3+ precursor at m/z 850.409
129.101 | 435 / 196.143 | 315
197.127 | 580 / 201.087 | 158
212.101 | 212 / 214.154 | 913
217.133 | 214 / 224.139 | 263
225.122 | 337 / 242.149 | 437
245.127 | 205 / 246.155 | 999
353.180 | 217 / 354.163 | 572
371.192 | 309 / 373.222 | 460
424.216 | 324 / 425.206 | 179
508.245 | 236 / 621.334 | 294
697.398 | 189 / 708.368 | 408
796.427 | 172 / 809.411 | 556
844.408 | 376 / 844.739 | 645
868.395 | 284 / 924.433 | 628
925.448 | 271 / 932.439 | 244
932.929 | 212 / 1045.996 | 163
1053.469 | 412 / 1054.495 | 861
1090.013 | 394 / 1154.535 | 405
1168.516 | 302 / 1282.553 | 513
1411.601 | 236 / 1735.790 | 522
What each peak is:
y2: 246.155
y4: 508.245
y5: 621.334
y6: 708.368
y7: 809.411
y8: 924.433
y9: 1053.469
y10: 1168.516
y11: 1282.553
y12: 1411.601
y15: 1735.790
y15^2+: 868.395
y16^2+: 932.439
y18^2+: 1054.495
y19^2+: 1090.013
y20^2+: 1154.535
b2: 242.149
b3: 371.192
y18-NH3^2+: 1045.996
b2-H2O: 224.139
b2-NH3: 225.122
b3-H2O: 353.180
b3-NH3: 354.163
b4-H2O: 424.216
b4-NH3: 425.206
b7-H2O: 796.427
a2: 214.154
precursor-H2O^3+: 844.408
precursor-NH3^3+: 844.739
int. EA: 201.087
int. PN: 212.101
int. PF-CO: 217.133
int. PF: 245.127
int. PFK: 373.222
int. PFKPNI: 697.398
Leading candidate: QLEAPFKPNIENDEDTSLFDAR (very strong, 99%)
Mods: none
Elemental formula: C111H169N29O40
Calculated monoisotopic mass: 2548.2082 Da
Backbone bonds with an ion: 15 of 21
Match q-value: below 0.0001
From protein: Ribosomal protein S6 kinase beta (rsks-1, Q9NAH6)
Measured neutral mass: 2548.205 Da
Stretches of unproven order: Q1-L2, P5-F6, P8-I10, F19-D20, A21-R22

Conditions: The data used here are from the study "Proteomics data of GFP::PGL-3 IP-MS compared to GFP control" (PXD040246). In terms of species, the sample is from Caenorhabditis elegans. Conditions of this sample: material: embryos; treatment: heat stress (26 °C); extract: GFP-Trap immunoprecipitation. The protease here was trypsin. The peptide ions were fragmented by HCD; the mass spectrometer was Orbitrap Exploris 480.